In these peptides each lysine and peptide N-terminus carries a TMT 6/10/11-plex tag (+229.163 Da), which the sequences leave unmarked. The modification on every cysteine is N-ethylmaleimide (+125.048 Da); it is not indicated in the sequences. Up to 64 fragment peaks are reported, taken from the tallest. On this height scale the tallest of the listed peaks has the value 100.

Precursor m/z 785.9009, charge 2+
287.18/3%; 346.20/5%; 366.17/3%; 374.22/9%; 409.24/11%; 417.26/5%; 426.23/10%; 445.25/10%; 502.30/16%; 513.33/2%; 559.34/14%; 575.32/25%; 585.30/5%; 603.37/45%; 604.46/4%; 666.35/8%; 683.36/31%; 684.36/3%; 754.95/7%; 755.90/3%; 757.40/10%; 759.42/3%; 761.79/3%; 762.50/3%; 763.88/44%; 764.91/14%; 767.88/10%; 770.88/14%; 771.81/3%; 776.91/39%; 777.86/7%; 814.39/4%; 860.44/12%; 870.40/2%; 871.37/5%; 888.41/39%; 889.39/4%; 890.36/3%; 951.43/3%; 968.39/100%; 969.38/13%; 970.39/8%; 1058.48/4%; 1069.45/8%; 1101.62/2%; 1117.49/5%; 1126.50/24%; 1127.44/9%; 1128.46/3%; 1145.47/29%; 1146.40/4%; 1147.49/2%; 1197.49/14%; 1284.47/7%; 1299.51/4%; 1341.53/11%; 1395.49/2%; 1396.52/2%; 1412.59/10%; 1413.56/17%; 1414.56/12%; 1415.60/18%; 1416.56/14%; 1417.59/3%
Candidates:
* GSAGTPGMP(+15.99)GSPGPR, 0.99
Precursor mass error: +6.4 ppm; Intensity explained: 70%; Cleavages seen: 12 of 14; Protein's organism: Mus musculus; Measured neutral mass: 1569.787 Da; Residues the ladder does not order: P9-G10, P12-G13
Ions assigned: y10 at 968.39, b5 at 603.37, precursor-H2O++ at 776.91, b8 at 888.41, y7 at 683.36, b11 at 1145.47, a5 at 575.32, y12 at 1126.50, b4 at 502.30, y13 at 1197.49, y10 M+1 at 969.38, a8 at 860.44, y4-NH3 at 409.24, b7 at 757.40, y4 at 426.23, b3 at 445.25, b2 at 374.22, y12 M+1 at 1127.44, y11 at 1069.45, y7-NH3 at 666.35, y14 at 1284.47, y9 at 871.37, a2 at 346.20, a11 at 1117.49, a3 at 417.26, b5-H2O at 585.30, b10 at 1058.48, b11 M+1 at 1146.40, b5 M+1 at 604.46, y8 at 814.39, b13 at 1299.51, b8 M+1 at 889.39, b1 at 287.18, y7 M+1 at 684.36, y10-NH3 at 951.43, y5 at 513.33, b14 at 1396.52, b8-H2O at 870.40

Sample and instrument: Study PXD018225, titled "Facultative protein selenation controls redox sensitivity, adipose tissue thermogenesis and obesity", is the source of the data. The origin of the sample is Mus musculus. The peptides result from digestion with trypsin. These are CID spectra acquired on LTQ Orbitrap Velos. Fragments were measured at unit resolution, so match them within 0.5 m/z.